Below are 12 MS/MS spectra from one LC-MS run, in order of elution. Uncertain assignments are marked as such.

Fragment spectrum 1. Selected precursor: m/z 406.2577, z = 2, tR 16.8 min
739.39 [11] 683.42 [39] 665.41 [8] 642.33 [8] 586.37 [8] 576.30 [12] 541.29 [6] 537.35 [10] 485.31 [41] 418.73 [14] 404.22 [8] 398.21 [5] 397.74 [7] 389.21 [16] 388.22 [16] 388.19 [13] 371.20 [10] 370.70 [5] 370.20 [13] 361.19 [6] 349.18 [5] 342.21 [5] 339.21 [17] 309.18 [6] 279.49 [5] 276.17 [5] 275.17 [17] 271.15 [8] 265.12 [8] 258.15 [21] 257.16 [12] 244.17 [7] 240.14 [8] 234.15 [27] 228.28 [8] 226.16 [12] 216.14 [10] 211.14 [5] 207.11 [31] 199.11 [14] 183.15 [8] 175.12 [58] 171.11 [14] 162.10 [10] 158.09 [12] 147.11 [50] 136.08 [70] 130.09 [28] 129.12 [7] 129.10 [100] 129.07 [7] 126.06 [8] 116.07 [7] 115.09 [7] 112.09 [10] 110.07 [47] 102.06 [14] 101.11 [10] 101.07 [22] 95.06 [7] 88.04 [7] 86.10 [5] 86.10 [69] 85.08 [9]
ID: KPTPIQK (confidence 95%)
Formula: C37H66N10O10
Matched intensity: 44%
Measured neutral mass: 810.501 Da
Residues the ladder does not order: P4-I5
Annotated peaks: Imm-L/I (86.10); Imm-Q (101.07); a(1) (101.11); y(1)-H2O (129.10); y(1)-NH3 (130.09); y(1) (147.11); b(2) (226.16); y(2)-H2O (257.16); y(2)-NH3 (258.15); y(2) (275.17); internal PIQ (339.21); y(6)++ (342.21); precursor-NH3++ (397.74); y(4) (485.31); b(5) (537.35); y(5) (586.37); b(6) (665.41); y(6) (683.42)

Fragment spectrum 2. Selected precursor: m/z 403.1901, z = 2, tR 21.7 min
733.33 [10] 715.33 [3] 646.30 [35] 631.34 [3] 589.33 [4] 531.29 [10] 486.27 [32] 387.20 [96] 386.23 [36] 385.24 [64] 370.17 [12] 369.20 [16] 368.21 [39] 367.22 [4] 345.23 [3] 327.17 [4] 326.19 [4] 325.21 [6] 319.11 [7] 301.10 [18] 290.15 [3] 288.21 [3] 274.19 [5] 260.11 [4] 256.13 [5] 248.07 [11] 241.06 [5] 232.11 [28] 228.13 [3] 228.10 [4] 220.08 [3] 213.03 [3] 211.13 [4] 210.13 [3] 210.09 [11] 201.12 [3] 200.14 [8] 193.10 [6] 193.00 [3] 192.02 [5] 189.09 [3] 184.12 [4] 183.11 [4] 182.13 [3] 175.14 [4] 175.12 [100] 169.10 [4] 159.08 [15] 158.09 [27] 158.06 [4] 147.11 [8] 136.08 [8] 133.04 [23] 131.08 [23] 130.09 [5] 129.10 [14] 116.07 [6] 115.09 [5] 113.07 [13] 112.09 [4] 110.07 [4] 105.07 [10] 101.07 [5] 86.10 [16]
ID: ASC(cam)VPDR via the M+1 peak (confidence 99%)
Formula: C31H53N11O12S
Matched intensity: 54%
Measured neutral mass: 804.366 Da (M+1 peak)
Residues the ladder does not order: none
Annotated peaks: Imm-R-NH3 (112.09); a(2) (131.08); Imm-C(cam) (133.04); y(1)-NH3 (158.09); b(2) (159.08); y(1) (175.12); internal SC(cam)-CO (220.08); internal C(cam)V-CO (232.11); internal SC(cam) (248.07); internal C(cam)V (260.11); y(2) (290.15); b(3)-H2O (301.10); b(3) (319.11); y(3)-NH3 (370.17); y(3) (387.20); y(4) (486.27); y(5) (646.30); y(6)-H2O (715.33); y(6) (733.33)

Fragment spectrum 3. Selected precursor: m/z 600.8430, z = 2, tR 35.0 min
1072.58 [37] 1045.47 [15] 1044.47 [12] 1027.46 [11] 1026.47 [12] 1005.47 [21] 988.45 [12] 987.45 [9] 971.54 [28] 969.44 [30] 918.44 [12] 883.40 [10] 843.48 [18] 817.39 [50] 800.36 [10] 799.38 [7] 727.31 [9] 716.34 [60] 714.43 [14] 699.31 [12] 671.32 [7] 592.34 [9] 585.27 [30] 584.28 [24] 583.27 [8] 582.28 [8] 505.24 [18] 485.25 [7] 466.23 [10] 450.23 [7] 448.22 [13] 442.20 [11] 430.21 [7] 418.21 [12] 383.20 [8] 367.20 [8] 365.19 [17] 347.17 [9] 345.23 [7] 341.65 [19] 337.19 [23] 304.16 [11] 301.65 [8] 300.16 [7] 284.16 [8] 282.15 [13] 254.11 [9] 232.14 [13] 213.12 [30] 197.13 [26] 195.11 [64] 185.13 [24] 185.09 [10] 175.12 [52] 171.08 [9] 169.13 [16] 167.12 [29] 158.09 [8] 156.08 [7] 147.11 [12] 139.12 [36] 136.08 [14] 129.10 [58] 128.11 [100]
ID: KTQEQQLIGR (confidence 99%)
Formula: C50H89N17O17
Matched intensity: 17%
Measured neutral mass: 1199.671 Da
Termini: one end was not made by the enzyme
Residues the ladder does not order: Q5-L7
Annotated peaks: y(1)-NH3 (158.09); y(1) (175.12); b(2)-NH3 (213.12); y(2) (232.14); y(3) (345.23); y(6) (714.43); y(7) (843.48); y(8) (971.54); y(9) (1072.58)

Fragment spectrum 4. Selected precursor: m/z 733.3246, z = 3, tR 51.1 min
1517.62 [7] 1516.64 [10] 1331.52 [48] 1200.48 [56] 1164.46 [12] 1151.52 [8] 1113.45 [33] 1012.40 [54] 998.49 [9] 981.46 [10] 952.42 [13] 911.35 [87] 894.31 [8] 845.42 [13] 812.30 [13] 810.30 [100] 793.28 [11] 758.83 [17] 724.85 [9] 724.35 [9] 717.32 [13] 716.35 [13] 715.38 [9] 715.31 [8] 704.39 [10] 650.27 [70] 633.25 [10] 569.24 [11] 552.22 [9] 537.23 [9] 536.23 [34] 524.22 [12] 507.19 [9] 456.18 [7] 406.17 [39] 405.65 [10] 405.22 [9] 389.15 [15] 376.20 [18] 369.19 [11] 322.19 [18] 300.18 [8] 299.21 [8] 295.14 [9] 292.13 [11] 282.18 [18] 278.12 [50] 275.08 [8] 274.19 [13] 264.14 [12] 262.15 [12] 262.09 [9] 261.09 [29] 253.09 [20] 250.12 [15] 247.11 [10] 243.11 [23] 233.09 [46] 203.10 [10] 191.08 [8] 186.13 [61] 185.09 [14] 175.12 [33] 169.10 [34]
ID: YNQYLK(cam)MSTTTC(cam)NC(cam)NSR (confidence 90%)
Formula: C88H140N28O32S3
Matched intensity: 68%
Measured neutral mass: 2196.952 Da
Residues the ladder does not order: Y1-N2
Annotated peaks: y(1) (175.12); internal TT-H2O (185.09); internal TT (203.10); internal NQ (243.11); a(2) (250.12); b(2)-NH3 (261.09); internal TC(cam) (262.09); y(2) (262.15); internal QY-CO (264.14); b(2) (278.12); internal QY (292.13); internal LK(cam) (299.21); y(3) (376.20); b(3)-NH3 (389.15); internal QYL (405.22); y(6)++ (405.65); b(3) (406.17); y(7)++ (456.18); y(4) (536.23); b(4)-NH3 (552.22); b(4) (569.24); y(5)-NH3 (633.25); y(5) (650.27); y(12)++ (758.83); y(6)-NH3 (793.28); y(6) (810.30); y(7) (911.35); y(15)-NH3++ (952.42); b(7)-NH3 (981.46); b(7) (998.49); y(8) (1012.40); y(9) (1113.45); y(10) (1200.48); y(11) (1331.52); y(12) (1516.64)

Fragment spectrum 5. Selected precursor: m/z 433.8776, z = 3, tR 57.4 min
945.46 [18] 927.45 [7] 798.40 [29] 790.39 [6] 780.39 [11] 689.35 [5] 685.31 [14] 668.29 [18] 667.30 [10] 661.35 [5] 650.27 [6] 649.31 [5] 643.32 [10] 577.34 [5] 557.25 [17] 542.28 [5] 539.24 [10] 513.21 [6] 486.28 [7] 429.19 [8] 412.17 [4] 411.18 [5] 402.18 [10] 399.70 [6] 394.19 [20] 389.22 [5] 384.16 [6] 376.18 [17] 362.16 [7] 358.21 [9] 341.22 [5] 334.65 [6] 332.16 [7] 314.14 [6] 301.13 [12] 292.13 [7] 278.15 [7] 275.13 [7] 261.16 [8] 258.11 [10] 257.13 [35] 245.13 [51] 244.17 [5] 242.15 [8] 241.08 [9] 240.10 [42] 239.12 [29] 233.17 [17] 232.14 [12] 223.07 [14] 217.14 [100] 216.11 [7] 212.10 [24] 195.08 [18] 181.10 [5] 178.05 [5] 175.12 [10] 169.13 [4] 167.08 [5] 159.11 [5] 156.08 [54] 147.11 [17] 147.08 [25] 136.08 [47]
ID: EQPFLQYHTH (confidence 99%)
Formula: C60H82N16O17
Matched intensity: 70%
Measured neutral mass: 1298.611 Da
Termini: one end was not made by the enzyme
Residues the ladder does not order: E1-Q2
Annotated peaks: Imm-Y (136.08); y(1) (156.08); internal PF-CO (217.14); internal FL-CO (233.17); y(2)-H2O (239.12); b(2)-H2O (240.10); internal LQ (242.15); internal PF (245.13); y(2) (257.13); b(2) (258.11); internal FL (261.16); internal QY (292.13); internal YH (301.13); y(5)-NH3++ (334.65); internal PFL (358.21); y(3)-H2O (376.18); internal FLQ (389.22); y(3) (394.19); y(6)++ (399.70); internal YHT (402.18); internal QYH (429.19); y(4)-H2O (539.24); internal LQYH (542.28); y(4) (557.25); y(5)-H2O (667.30); y(5)-NH3 (668.29); y(5) (685.31); y(6)-H2O (780.39); y(6) (798.40); y(7)-H2O (927.45); y(7) (945.46)

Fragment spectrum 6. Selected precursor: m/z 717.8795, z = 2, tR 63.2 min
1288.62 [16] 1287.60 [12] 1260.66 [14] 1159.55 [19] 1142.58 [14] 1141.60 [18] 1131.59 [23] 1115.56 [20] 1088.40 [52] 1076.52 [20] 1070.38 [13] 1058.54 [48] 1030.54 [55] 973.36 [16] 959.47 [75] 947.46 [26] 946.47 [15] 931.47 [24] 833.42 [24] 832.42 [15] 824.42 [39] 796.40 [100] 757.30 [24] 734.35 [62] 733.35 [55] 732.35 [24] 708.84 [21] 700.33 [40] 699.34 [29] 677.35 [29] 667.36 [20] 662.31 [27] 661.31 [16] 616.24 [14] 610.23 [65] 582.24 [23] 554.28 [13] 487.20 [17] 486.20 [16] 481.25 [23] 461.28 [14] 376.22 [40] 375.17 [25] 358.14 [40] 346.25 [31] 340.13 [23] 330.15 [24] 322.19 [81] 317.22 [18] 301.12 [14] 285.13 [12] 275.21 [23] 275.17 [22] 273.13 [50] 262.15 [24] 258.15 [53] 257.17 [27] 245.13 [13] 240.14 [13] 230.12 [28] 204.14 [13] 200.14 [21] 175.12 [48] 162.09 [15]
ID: RYAYIEYVTQK via the M+1 peak (confidence 99%)
Formula: C67H100N16O19
Matched intensity: 24%
Measured neutral mass: 1433.744 Da (M+1 peak)
Residues the ladder does not order: R1-Y4, Q10-K11
Annotated peaks: y(2)-NH3 (258.15); y(2) (275.17); y(3) (376.22); b(4) (554.28); b(5) (667.36); b(6) (796.40); a(7) (931.47); b(7) (959.47); a(8) (1030.54); b(8) (1058.54)

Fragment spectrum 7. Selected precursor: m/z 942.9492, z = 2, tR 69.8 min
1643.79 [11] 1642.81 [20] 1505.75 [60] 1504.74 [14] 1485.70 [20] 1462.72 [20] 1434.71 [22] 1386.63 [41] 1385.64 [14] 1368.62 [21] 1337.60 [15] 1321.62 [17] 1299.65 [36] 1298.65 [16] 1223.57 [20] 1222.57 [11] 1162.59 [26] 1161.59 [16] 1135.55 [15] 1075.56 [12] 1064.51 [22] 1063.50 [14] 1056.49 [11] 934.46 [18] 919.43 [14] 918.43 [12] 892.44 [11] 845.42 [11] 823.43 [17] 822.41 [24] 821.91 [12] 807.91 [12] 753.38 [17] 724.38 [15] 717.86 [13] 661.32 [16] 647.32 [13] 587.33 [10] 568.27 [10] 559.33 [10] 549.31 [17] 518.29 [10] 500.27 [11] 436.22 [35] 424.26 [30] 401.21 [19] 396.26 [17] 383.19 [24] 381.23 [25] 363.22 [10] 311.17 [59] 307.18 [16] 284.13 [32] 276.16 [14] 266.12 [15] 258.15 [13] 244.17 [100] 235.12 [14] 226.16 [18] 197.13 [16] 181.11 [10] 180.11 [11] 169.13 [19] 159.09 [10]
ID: (ac)-ASTVVYNTDSATELSER (confidence 35%)
Measured neutral mass: 1883.884 Da
Annotated peaks: b(3)-H2O (284.13); b(4)-H2O (383.19); b(4) (401.21); b(5) (500.27); y(8) (892.44); y(11) (1222.57); y(12)-NH3 (1368.62); y(12) (1385.64)

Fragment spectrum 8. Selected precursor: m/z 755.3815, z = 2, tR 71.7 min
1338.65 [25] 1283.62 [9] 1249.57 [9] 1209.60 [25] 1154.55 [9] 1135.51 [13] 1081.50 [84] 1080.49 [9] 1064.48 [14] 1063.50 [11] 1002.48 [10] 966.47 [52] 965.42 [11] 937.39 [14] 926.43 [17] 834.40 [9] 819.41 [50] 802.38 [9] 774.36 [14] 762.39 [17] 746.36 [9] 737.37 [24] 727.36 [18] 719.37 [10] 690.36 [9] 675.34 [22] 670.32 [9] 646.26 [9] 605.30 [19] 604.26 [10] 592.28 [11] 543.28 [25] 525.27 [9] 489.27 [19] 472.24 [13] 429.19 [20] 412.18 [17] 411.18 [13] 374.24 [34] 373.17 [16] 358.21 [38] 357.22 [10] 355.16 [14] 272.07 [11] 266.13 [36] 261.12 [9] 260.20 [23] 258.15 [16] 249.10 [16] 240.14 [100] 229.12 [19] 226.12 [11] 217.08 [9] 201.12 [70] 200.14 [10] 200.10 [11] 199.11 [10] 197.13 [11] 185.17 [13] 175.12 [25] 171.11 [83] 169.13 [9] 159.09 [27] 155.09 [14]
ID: AVEKDFGSWDNIK via the M+1 peak (confidence 50%) or AVEKDFGSWDNLK via the M+1 peak (confidence 50%)
Leucine and isoleucine cannot be told apart here.
Measured neutral mass: 1508.748 Da (M+1 peak)
Annotated peaks (best match): Imm-W (159.09); b(2) (171.11); internal VE-CO (201.12); internal VE (229.12); internal EK-H2O (240.14); internal EK (258.15); y(2) (260.20); y(3)-NH3 (357.22); internal EKD (373.17); y(3) (374.24); y(4)-NH3 (472.24); y(4) (489.27); b(5)-H2O (525.27); b(5) (543.28); y(10)++ (605.30); y(5) (675.34); b(6) (690.36); y(12)++ (719.37); precursor-NH3++ (746.36); y(6) (762.39); y(7)-NH3 (802.38); y(7) (819.41); b(8) (834.40); y(8) (966.47); b(9)-H2O (1002.48); y(9)-H2O (1063.50); y(9)-NH3 (1064.48); y(9) (1081.50); b(10) (1135.51); y(10) (1209.60); b(11) (1249.57); y(11) (1338.65)

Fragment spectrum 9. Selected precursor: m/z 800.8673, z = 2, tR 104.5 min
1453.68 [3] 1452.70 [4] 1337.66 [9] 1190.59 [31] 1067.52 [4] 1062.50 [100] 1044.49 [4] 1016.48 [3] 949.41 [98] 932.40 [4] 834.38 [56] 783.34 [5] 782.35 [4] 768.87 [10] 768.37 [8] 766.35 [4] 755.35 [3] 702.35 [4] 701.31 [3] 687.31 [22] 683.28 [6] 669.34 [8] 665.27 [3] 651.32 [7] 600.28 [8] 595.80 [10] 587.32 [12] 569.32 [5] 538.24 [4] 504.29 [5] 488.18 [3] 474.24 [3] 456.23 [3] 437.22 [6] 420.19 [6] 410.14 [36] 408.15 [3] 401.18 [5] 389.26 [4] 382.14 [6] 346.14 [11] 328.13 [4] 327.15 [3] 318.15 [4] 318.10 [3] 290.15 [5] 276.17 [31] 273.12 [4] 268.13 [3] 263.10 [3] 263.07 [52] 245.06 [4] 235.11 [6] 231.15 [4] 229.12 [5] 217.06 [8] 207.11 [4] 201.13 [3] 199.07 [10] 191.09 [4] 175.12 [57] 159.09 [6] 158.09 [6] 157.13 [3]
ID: M(ox)DFKIDFSYFDR via the M+1 peak (confidence 99%)
Formula: C74H102N16O22S
Matched intensity: 87%
Measured neutral mass: 1599.720 Da (M+1 peak)
Residues the ladder does not order: none
Annotated peaks: y(1)-NH3 (158.09); y(1) (175.12); b(2)-CH4SO (199.07); internal ID-CO (201.13); internal FS-CO (207.11); internal ID (229.12); internal FS (235.11); b(2)-H2O (245.06); b(2) (263.07); internal DF (263.10); y(2)-NH3 (273.12); internal FK (276.17); y(2) (290.15); b(3)-CH4SO (346.14); a(3) (382.14); internal FKI (389.26); b(3) (410.14); y(3)-NH3 (420.19); y(3) (437.22); b(4)-CH4SO (474.24); internal DFKI (504.29); b(4) (538.24); b(5)-CH4SO (587.32); y(9)++ (595.80); y(4) (600.28); b(5) (651.32); y(10)++ (669.34); y(5) (687.31); b(6)-CH4SO (702.35); b(6) (766.35); precursor-CH4SO++ (768.37); precursor-CH4SO++ 13C (768.87); y(6) (834.38); y(7) (949.41); y(8)-H2O (1044.49); y(8) (1062.50); y(9) (1190.59); y(10) (1337.66); y(11) (1452.70)

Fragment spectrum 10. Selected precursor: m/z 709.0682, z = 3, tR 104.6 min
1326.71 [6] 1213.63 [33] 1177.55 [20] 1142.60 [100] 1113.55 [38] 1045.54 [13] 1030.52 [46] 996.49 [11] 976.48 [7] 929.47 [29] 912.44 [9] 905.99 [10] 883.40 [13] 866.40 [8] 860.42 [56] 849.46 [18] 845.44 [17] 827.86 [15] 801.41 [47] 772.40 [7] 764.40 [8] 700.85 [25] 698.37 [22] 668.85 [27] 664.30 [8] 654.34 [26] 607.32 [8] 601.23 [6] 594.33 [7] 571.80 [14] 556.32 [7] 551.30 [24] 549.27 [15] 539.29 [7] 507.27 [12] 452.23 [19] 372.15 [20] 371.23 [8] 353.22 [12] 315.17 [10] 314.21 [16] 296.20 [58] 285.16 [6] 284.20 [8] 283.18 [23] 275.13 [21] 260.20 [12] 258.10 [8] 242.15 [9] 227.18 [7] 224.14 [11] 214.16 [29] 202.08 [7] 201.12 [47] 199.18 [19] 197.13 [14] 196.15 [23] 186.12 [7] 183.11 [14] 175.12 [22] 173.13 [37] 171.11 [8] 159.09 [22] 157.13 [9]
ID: ISLLGLNSLAPGKPVDC(cam)EIK via the M+1 peak (confidence 99%)
Formula: C94H162N24O29S
Matched intensity: 50%
Source protein: Aconitate hydratase, mitochondrial (A0A8R1WL36)
Species: Bombyx mori
Measured neutral mass: 2124.183 Da (M+1 peak)
Residues the ladder does not order: I1-S2, G5-L6, N7-S8, G12-K13, P14-V15, C17-E18, I19-K20
Annotated peaks: internal LG (171.11); a(2) (173.13); b(2)-H2O (183.11); internal GK (186.12); internal PV (197.13); internal LL-CO (199.18); b(2) (201.12); internal NS (202.08); internal LL (227.18); y(2) (260.20); internal PGK (283.18); internal GLN (285.16); b(3)-H2O (296.20); b(3) (314.21); internal LNS (315.17); y(3)-H2O (371.23); y(4) (549.27); y(10)++ (571.80); internal PGKPVD (594.33); internal PVDC(cam)E (601.23); y(11)++ (607.32); y(5) (664.30); y(13)-H2O++ (698.37); y(14)++ (764.40); y(16)++ (849.46); y(7) (860.42); y(17)++ (905.99); y(9) (1045.54); y(10) (1142.60); y(11) (1213.63); y(12) (1326.71)

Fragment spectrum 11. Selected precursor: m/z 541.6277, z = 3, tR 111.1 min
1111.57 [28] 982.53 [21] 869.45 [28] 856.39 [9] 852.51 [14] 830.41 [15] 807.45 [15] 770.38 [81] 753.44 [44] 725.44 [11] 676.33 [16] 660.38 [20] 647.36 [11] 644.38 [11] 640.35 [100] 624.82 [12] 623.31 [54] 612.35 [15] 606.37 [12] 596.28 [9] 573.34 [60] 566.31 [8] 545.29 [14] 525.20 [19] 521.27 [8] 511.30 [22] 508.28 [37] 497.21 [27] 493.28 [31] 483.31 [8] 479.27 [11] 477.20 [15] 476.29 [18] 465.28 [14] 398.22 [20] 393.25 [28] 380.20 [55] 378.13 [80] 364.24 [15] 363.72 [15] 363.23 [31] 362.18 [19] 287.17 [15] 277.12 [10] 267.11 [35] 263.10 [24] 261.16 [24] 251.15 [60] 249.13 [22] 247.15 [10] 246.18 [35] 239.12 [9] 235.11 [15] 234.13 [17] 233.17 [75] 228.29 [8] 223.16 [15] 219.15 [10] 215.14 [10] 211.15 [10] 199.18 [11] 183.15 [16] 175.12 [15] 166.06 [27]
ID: FLIHEIVFDDFVK via the M+1 peak (confidence 99%)
Formula: C80H116N16O20
Matched intensity: 56%
Source protein: Succinate-semialdehyde dehydrogenase, mitochondrial (A0A8R1WP59)
Species: Bombyx mori
Measured neutral mass: 1621.861 Da (M+1 peak)
Residues the ladder does not order: F1-L2, V12-K13
Annotated peaks: a(2) (233.17); y(2) (246.18); b(2) (261.16); internal LIH (364.24); internal FDD (378.13); internal IHE (380.20); y(3) (393.25); internal VFDD (477.20); internal HEIV (479.27); a(4) (483.31); internal LIHE (493.28); y(4) (508.28); b(4) (511.30); internal FDDF (525.20); a(5) (612.35); y(5) (623.31); y(10)++ (624.82); b(5) (640.35); a(6) (725.44); b(6) (753.44); y(6) (770.38); b(7) (852.51); y(7) (869.45); y(8) (982.53); y(9) (1111.57)

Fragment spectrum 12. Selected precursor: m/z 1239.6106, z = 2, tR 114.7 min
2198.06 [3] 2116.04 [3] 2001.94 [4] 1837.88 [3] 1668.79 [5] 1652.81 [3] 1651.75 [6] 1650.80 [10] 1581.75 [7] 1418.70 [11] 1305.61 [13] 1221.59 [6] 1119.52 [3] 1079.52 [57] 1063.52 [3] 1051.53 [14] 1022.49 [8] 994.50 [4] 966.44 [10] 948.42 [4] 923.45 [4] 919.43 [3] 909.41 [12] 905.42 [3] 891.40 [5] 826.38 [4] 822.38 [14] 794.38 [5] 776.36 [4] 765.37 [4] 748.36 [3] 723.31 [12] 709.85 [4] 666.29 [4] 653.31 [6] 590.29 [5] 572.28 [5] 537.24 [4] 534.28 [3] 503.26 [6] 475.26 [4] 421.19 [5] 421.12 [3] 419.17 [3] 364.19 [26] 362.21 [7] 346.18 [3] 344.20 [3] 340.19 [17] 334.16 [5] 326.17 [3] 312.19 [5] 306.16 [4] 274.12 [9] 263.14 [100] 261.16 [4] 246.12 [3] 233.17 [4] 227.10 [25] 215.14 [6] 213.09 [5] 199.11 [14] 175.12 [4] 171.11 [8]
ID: AVGH(cam)DGEVSGLPEIYSWFITPF (confidence 55%) or AVGHD(cam)GEVSGLPEIYSWFITPF (confidence 10%)
The fragments leave the site open.
Measured neutral mass: 2477.207 Da
Annotated peaks (best match): b(2) (171.11); internal TP (199.11); internal IT (215.14); internal PE (227.10); internal FI-CO (233.17); internal SW-CO (246.12); internal FI (261.16); y(2) (263.14); internal SW (274.12); internal WF-CO (306.16); internal ITP (312.19); internal WF (334.16); internal LPE (340.19); internal FIT-H2O (344.20); y(3)-H2O (346.18); internal FIT (362.21); y(3) (364.19); internal SWF (421.19); internal PEIY (503.26); b(5) (537.24); internal PEIYS (590.29); b(13)++ (653.31); b(14)++ (709.85); b(7) (723.31); internal PEIYSW (776.36); a(8) (794.38); b(8) (822.38); b(9)-H2O (891.40); b(9) (909.41); b(10)-H2O (948.42); b(10) (966.44); a(11) (1051.53); b(11) (1079.52); b(13) (1305.61); b(14) (1418.70); b(15) (1581.75); b(16)-H2O (1650.80); b(16) (1668.79); b(18) (2001.94); b(20)-H2O (2198.06)

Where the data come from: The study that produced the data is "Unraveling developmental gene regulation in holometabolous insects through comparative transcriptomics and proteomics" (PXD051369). The sample material stems from Bombyx mori. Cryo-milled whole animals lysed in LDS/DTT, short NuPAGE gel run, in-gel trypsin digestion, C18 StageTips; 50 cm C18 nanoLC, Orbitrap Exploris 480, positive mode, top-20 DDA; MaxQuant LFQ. Conditions of this sample: material: whole animal; time: egg, freshly laid (white); stage: egg. Proteolytic enzyme: trypsin. These are HCD spectra acquired on Orbitrap Exploris 480.